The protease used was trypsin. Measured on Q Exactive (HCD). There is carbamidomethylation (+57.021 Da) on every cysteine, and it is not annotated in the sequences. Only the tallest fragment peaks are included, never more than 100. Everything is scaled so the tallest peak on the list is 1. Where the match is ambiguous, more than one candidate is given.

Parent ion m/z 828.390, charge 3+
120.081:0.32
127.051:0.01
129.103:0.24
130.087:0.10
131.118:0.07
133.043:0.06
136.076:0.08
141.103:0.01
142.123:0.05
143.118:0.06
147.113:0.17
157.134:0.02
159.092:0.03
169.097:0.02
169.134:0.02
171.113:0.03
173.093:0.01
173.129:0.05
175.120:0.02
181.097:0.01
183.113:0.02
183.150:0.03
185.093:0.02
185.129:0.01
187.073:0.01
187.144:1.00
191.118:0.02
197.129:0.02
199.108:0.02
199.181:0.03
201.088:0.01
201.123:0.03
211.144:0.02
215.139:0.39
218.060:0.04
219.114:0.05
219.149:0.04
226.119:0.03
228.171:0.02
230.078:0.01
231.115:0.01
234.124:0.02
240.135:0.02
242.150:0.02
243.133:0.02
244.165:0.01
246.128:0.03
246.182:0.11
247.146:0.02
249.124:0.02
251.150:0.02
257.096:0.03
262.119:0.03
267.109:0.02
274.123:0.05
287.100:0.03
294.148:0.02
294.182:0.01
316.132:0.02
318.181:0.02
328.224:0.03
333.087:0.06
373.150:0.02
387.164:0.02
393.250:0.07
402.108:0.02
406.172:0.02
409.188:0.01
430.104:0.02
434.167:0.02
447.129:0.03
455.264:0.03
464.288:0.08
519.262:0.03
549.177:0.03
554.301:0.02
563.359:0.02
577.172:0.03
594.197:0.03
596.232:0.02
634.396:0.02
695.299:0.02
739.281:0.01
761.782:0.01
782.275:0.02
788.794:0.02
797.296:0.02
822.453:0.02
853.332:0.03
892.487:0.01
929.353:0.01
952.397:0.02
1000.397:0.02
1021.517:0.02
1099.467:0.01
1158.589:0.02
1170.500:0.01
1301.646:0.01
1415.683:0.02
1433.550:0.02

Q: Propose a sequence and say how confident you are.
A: TIICGDNFFNE(me)HEEEAVAFVK, probability 85%; anything else, probability 15%

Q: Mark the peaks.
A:
imm F: 120.081
y(1)-H2O: 129.103
y(1)-NH3: 130.087
imm C(cam): 133.043
int AV-CO: 143.118
y(1): 147.113
int AV: 171.113
int EA-CO: 173.093
a(2): 187.144
int AF-CO: 191.118
y(3)^2: 197.129
int EA: 201.088
b(2): 215.139
int CG: 218.060
int AF: 219.114
int FV-CO: 219.149
y(2)-H2O: 228.171
int DN: 230.078
int NF-CO: 234.124
int AVA: 242.150
int IC-CO: 246.128
y(2): 246.182
int FV: 247.146
int NF: 262.119
int HE: 267.109
int IC: 274.123
int GDN: 287.100
int VAF: 318.181
b(3): 328.224
int CGD: 333.087
y(3): 393.250
int NFF: 409.188
int GDNF: 434.167
int CGDN: 447.129
y(4): 464.288
y(5): 563.359
y(6): 634.396
y(8): 892.487
b(16)-NH3^2: 952.397
y(9): 1021.517
y(10): 1158.589
y(11): 1301.646
y(12): 1415.683

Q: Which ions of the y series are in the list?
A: y1, y2, y3, y4, y5, y6, y8, y9, y10, y11 and y12.

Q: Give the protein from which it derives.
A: Glycine reductase complex selenoprotein GrdB2 (grdB-2, Q73KU8), residues 52 to 72.